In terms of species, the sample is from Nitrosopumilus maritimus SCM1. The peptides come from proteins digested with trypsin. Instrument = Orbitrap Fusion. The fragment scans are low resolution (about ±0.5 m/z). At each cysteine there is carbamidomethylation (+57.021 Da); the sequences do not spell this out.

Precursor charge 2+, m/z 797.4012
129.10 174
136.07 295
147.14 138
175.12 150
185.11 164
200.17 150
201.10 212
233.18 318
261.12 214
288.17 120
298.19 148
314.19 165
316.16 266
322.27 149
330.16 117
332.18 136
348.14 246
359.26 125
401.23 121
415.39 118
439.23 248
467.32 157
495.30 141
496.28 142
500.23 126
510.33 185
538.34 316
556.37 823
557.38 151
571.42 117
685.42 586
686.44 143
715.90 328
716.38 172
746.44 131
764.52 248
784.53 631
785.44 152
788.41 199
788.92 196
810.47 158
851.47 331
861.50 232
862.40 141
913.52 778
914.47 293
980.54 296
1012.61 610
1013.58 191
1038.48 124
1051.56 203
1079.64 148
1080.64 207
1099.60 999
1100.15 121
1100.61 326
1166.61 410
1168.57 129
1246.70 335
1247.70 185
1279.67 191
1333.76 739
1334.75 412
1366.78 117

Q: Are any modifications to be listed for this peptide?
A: Modifications to report: none.

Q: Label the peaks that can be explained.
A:
y1: 175.12
y5: 556.37
y6: 685.42
y7: 784.53
y8: 913.52
y9: 1012.61
y10: 1099.60
y11: 1246.70
y12: 1333.76
y13 2+: 715.90
b2: 261.12
b3: 348.14
b4: 495.30
b7: 810.47
b9: 1038.48
y5-H2O: 538.34
b3-H2O: 330.16
a2: 233.18
a4: 467.32
prec-H2O 2+: 788.41
y5 M+1: 557.38
y6 M+1: 686.44
y7 M+1: 785.44
y8 M+1: 914.47
y9 M+1: 1013.58
y11 M+1: 1247.70
y12 M+1: 1334.75

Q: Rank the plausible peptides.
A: YPSFSVEVEPGQVR - 99%

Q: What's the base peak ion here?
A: The peak at m/z 1099.60 belongs to y10, i.e. the last 10 residues (SVEVEPGQVR), charge 1+.